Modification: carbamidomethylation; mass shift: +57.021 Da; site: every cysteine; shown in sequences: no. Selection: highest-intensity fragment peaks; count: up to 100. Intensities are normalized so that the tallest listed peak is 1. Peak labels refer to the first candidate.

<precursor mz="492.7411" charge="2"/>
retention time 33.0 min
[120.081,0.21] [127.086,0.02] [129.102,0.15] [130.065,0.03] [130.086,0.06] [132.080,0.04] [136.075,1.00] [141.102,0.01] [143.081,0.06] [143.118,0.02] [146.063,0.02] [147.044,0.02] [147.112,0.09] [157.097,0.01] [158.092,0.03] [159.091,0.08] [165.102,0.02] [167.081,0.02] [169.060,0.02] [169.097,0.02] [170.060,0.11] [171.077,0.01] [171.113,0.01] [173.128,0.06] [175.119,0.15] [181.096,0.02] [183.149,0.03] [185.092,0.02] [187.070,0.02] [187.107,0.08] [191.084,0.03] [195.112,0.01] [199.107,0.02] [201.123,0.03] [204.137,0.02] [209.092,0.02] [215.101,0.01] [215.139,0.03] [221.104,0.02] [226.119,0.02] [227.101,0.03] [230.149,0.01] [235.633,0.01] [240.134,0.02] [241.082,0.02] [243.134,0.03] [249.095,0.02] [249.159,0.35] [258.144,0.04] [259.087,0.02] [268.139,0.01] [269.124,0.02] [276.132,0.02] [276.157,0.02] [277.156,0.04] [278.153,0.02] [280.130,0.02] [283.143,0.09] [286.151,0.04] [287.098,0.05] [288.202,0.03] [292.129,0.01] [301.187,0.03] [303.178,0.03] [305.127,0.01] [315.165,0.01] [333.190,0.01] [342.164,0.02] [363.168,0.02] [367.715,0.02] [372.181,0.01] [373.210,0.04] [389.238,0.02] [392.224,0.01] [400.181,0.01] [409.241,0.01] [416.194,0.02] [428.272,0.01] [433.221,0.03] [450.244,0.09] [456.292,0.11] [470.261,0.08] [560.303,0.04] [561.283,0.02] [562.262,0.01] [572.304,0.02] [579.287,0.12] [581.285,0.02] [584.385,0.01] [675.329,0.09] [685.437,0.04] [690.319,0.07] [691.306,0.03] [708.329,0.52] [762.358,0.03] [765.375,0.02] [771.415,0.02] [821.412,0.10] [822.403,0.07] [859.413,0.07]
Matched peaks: [(175.12, "y1 +R"), (303.18, "y2 +Q"), (450.24, "y3 +F"), (579.29, "y4 +E"), (708.33, "y5 +E"), (821.41, "y6 +I"), (277.16, "b2 +YI"), (158.09, "y1-17"), (286.15, "y2-17"), (433.22, "y3-17"), (562.26, "y4-17"), (690.32, "y5-18"), (691.31, "y5-17"), (249.16, "a2"), (215.14, "int(IE-28)"), (243.13, "int(IE)"), (276.13, "int(FQ)"), (120.08, "immonium F"), (136.08, "immonium Y")]
Best candidate: YIEEFQR
Probability correct: 99%
Not ruled out: none
Mods: none
Monoisotopic mass: 983.4712 Da
Precursor mass error: -3.7 ppm
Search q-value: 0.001
From protein: Meiosis-specific nuclear structural protein 1 (Mns1, Q61884)
Protein positions: 244-250
Taxon: Mus musculus

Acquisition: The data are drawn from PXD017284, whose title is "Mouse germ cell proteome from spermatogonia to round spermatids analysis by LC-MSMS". Species sampled: Mus musculus. The sample: material: male germ cells; time: round spermatids; fraction: fraction 1. Digestion was done with trypsin. Instrument: Q Exactive HF, HCD.